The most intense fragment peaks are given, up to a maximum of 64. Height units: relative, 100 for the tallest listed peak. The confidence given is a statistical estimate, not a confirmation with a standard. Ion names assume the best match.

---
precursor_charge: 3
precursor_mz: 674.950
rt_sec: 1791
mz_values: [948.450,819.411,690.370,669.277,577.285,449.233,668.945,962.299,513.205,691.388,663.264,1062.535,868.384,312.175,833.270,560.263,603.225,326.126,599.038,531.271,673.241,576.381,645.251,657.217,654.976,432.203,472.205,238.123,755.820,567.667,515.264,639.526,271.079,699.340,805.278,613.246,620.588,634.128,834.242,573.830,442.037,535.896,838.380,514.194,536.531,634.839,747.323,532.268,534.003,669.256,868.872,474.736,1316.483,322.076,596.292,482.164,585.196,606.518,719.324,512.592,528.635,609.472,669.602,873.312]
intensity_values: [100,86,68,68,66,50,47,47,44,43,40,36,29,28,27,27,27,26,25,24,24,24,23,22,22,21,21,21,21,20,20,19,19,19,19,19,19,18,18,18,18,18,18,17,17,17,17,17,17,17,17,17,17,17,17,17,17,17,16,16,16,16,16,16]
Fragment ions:
312.175,y2 +HR
449.233,y3 +H
577.285,y4 +Q
690.370,y5 +L
819.411,y6 +E
948.450,y7 +E
474.736,y7²⁺
531.271,y8²⁺ +L
755.820,y11²⁺ +C(+57.02)C(+57.02)E
513.205,b4
673.241,b5 +C(+57.02)
833.270,b6 +C(+57.02)
962.299,b7 +E
432.203,y3-NH3
560.263,y4-NH3
747.323,y11-NH3²⁺
271.079,b2-H2O
668.945,parent-H2O³⁺
669.277,parent-NH3³⁺
Peptide: C(+57.02)QE(-18.01)LC(+57.02)C(+57.02)ELEELQHHR (75%)
Precursor neutral mass: 2021.828 Da

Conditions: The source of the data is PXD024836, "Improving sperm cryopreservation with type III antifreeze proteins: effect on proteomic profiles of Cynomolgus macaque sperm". Experimental condition: organism: Macaca fascicularis; material: sperm. The digesting enzyme was trypsin. The instrument was timsTOF Pro.